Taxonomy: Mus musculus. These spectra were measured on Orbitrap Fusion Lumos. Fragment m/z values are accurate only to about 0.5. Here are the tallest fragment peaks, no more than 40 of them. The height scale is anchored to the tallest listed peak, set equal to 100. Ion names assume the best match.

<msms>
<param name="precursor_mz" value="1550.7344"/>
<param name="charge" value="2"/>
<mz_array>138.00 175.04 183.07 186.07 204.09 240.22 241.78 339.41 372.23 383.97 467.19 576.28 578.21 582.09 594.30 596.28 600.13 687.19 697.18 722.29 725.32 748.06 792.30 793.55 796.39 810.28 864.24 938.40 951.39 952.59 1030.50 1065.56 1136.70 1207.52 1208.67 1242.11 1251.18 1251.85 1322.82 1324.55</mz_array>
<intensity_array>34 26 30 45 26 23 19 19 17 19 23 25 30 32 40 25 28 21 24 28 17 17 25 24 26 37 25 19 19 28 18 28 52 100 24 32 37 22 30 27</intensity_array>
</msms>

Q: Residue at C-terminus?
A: Arginine [R].

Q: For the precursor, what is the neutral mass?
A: 3099.454 Da, obtained as 2 × (m/z − 1.00728).

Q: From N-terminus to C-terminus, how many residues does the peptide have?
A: Number of residues: 29.

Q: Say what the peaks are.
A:
175.04 → y1
594.30 → y4
722.29 → y5
864.24 → y7
951.39 → y8
1065.56 → y9
1207.52 → y11
1251.18 → y23++
383.97 → b4
600.13 → b6
697.18 → b7
810.28 → b8
938.40 → b9
1324.55 → b12
576.28 → y4-H2O
1242.11 → y23-H2O++
467.19 → b5-H2O
582.09 → b6-H2O
792.30 → b8-H2O
1208.67 → y11 M+1

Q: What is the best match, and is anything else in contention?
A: [Gln->pyro-Glu]-QSGQTDPLQKEEVQAGVDAANSAAQQYQR
Est. probability: 99%

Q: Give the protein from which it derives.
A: Ras GTPase-activating-like protein IQGAP1 (Iqgap1, Q9JKF1), residues 359 to 387.

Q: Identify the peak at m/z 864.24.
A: The ion observed at m/z 864.24 is y7. It represents the last 7 residues (AAQQYQR), charge 1+.

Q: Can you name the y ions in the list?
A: y1, y4, y5, y7, y8, y9, y11 and y23.